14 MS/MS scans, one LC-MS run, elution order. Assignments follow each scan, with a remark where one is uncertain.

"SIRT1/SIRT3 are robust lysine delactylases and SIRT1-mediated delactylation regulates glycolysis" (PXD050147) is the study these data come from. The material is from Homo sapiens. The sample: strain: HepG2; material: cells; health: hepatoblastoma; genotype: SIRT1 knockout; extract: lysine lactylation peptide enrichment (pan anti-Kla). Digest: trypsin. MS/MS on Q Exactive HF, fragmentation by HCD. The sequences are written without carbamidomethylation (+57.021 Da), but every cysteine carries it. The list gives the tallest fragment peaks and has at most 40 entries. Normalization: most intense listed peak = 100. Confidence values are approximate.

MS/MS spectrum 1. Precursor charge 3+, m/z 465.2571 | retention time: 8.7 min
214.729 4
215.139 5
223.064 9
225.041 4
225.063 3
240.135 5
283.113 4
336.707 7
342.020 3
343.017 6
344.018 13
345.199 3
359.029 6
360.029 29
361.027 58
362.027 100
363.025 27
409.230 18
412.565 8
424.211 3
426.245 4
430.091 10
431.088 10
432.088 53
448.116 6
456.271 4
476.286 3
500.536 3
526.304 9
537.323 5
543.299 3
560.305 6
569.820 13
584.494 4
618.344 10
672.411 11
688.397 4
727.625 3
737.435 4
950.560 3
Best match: SAPSTGGVK(lac)KPHR
Assignment confidence: 0.40
Interpreted peaks:
409.230 → y3
569.820 → y10^2
618.344 → y11^2
526.304 → y9^2
412.565 → y11^3
537.323 → y4
737.435 → y5
950.560 → y8

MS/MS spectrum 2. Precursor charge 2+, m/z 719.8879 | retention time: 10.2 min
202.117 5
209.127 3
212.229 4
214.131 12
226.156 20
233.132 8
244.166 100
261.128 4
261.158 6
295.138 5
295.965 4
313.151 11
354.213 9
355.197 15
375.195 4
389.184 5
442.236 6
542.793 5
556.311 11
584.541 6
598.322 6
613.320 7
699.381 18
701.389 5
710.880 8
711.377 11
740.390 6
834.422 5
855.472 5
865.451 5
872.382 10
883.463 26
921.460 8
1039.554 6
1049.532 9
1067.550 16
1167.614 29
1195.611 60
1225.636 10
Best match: GRPSK(lac)TPSPSQPK
Assignment confidence: 0.75
Interpreted peaks:
244.166 → y2
1195.611 → b11
1167.614 → a11
883.463 → b8
226.156 → y2-H2O
699.381 → b6
1067.550 → b10
355.197 → y3-NH3
214.131 → b2
556.311 → y5
711.377 → precursor-NH3^2
313.151 → internal PSQ
1225.636 → y11
1049.532 → b10-H2O
354.213 → y3-H2O
710.880 → precursor-H2O^2
613.320 → y11^2
442.236 → b8^2
1039.554 → a10
740.390 → y7
295.138 → internal PSQ-H2O
855.472 → a8
865.451 → b8-H2O

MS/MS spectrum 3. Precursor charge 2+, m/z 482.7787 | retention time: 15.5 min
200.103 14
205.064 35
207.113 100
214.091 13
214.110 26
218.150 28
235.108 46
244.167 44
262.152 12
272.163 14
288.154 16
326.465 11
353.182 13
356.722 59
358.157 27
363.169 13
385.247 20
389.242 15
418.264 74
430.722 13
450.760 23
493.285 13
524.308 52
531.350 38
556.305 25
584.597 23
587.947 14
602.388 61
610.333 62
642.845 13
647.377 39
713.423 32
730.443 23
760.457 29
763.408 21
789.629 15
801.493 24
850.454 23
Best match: YAQAIK(lac)AK
Assignment confidence: 0.75
Interpreted peaks:
207.113 → a2
418.264 → y3
602.388 → y5
235.108 → b2
531.350 → y4
713.423 → y6-NH3
218.150 → y2
801.493 → y7
730.443 → y6
385.247 → internal AIK(lac)
363.169 → b3

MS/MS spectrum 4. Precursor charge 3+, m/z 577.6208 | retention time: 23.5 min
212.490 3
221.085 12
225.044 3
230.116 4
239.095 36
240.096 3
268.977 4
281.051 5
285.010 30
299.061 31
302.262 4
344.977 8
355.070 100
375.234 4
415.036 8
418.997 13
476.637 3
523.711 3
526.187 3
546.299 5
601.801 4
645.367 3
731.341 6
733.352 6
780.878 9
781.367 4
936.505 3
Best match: AVVGSDHEYQVNGK(lac)R
Assignment confidence: 0.40
Interpreted peaks:
780.878 → y13^2
731.341 → y12^2
546.299 → y4
601.801 → y9^2
375.234 → y2
936.505 → y7
645.367 → y5

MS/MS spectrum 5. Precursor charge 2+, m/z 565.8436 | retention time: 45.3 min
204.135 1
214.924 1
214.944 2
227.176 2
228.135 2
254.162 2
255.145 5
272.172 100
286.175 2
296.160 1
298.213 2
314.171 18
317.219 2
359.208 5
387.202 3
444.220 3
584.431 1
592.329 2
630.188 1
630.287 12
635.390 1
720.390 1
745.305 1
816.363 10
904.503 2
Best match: LLALQSASK(lac)K
Assignment confidence: 0.25
Other candidates: LLALQSASKK(lac) 0.10
The doubt is over which residue is modified.
Interpreted peaks, taking the likeliest candidate:
904.503 → y8
298.213 → b3
227.176 → b2
592.329 → y5
720.390 → y6

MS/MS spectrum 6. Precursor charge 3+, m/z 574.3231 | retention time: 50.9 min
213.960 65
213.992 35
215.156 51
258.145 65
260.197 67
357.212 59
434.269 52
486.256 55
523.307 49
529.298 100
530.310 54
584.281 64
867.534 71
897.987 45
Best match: K(lac)GVEPSPSPIKPGDIK
Assignment confidence: 0.40
Interpreted peaks:
529.298 → y5
867.534 → y8
260.197 → y2
258.145 → b2
357.212 → b3
486.256 → b4
434.269 → y8^2

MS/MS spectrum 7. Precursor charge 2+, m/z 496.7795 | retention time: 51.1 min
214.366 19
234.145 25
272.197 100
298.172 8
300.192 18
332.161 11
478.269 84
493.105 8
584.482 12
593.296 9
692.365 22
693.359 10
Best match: K(lac)VVDPFSK with an M+1 precursor
Assignment confidence: 0.90
Source protein: Small ribosomal subunit protein eS1 (RPS3A, P61247); Residues: 20-27; Organism: Homo sapiens
Interpreted peaks:
272.197 → a2
478.269 → y4
234.145 → y2
692.365 → y6
300.192 → b2
332.161 → internal PFS
593.296 → y5

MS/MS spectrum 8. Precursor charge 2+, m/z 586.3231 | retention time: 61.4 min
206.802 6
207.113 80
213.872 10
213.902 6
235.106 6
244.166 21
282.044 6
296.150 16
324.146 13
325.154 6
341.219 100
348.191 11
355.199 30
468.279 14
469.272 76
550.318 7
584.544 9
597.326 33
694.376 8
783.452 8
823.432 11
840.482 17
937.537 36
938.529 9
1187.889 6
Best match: SFPGK(lac)LEPPK
Assignment confidence: 0.90
Source protein: Zinc finger protein 592 (ZNF592, Q92610); Residues: 122-131; Organism: Homo sapiens
Interpreted peaks:
341.219 → y3
207.113 → a2
469.272 → y8^2
937.537 → y8
597.326 → internal PGK(lac)LE
355.199 → internal PGK(lac)
244.166 → y2
840.482 → y7
468.279 → internal PGK(lac)L
694.376 → internal PGK(lac)LEP
235.106 → b2

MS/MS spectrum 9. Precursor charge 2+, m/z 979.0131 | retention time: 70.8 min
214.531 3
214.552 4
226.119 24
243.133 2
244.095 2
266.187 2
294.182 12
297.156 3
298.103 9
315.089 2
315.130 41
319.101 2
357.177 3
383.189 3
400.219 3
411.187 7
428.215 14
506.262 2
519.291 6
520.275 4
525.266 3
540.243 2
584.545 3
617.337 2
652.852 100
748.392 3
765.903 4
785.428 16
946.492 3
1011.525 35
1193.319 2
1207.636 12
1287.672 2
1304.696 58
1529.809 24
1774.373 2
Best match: ANELPQPPVPEPANAGK(lac)R
Assignment confidence: 0.40
Interpreted peaks:
652.852 → y12^2
1304.696 → y12
315.130 → b3
1011.525 → y9
1529.809 → y14
226.119 → internal PQ
785.428 → y7
428.215 → b4
1207.636 → y11
294.182 → internal PPV
298.103 → b3-NH3
411.187 → b4-NH3
519.291 → internal PQPPV
520.275 → internal PPVPE
946.492 → b9
525.266 → b5
400.219 → a4
357.177 → internal NEL
243.133 → internal EL
1287.672 → y12-NH3
506.262 → y9^2
617.337 → y5
244.095 → internal NE

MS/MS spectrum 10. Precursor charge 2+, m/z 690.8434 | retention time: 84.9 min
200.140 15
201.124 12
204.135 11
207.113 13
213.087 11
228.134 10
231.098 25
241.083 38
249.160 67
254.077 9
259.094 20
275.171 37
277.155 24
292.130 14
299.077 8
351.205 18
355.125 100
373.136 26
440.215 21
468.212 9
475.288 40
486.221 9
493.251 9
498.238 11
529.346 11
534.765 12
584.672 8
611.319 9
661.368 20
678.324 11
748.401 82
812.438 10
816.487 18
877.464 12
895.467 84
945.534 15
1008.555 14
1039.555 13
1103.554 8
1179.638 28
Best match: EENLFSWK(lac)GAK
Assignment confidence: 0.75
Interpreted peaks:
355.125 → b3-H2O
895.467 → y7
748.401 → y6
475.288 → y4
241.083 → b2-H2O
275.171 → y3
373.136 → b3
231.098 → a2
661.368 → y5
259.094 → b2
200.140 → y2-H2O
1008.555 → y8
877.464 → y7-H2O
201.124 → y2-NH3
228.134 → internal NL
486.221 → b4
468.212 → b4-H2O

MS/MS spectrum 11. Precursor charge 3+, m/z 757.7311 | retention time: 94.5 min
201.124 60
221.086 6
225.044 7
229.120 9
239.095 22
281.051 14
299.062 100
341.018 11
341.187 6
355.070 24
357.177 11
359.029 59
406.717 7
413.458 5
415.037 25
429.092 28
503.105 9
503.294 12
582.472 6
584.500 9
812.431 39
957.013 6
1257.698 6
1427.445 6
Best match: DLEGENIEIVFAKPPDQK(lac)R with an M+1 precursor
Assignment confidence: 0.40
Interpreted peaks:
201.124 → a2
812.431 → y6
503.294 → y3
357.177 → internal ENI
229.120 → b2
406.717 → y6^2
1257.698 → y10
957.013 → y16^2

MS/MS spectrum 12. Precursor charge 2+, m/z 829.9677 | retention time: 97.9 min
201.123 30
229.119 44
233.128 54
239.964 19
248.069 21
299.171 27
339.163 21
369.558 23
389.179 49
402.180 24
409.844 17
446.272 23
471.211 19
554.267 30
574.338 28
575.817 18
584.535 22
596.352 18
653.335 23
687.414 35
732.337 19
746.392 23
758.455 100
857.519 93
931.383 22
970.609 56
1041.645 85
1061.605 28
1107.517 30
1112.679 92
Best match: LSSCVAALVALQAK(lac)R
Assignment confidence: 0.90
Source protein: Zinc finger protein 592 (ZNF592, Q92610); Residues: 281-295; Organism: Homo sapiens
Interpreted peaks:
758.455 → y6
857.519 → y7
1112.679 → y10
1041.645 → y9
970.609 → y8
687.414 → y5
201.123 → b2
574.338 → y4
402.180 → internal CVAA
446.272 → y3
248.069 → internal SC

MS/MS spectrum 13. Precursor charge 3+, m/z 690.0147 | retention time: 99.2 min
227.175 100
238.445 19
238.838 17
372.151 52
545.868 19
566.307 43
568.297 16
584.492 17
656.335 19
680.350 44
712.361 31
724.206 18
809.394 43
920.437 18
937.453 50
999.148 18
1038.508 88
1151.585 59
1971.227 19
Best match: M(ox)EDVK(lac)ILLTQENPFFR
Assignment confidence: 0.40
Interpreted peaks:
227.175 → internal IL
1038.508 → y8
1151.585 → y9
372.151 → internal QEN
937.453 → y7
680.350 → y5
566.307 → y4
809.394 → y6

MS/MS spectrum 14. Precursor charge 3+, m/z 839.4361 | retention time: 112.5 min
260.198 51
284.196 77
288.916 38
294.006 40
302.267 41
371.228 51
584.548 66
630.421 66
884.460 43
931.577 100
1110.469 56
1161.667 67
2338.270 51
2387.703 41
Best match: IAVYSCPFDGMITETK(lac)GTVLIK with an M+1 precursor
Assignment confidence: 0.40
Interpreted peaks:
931.577 → y8
284.196 → b3
1161.667 → y10
630.421 → y6
371.228 → internal GTVL
260.198 → y2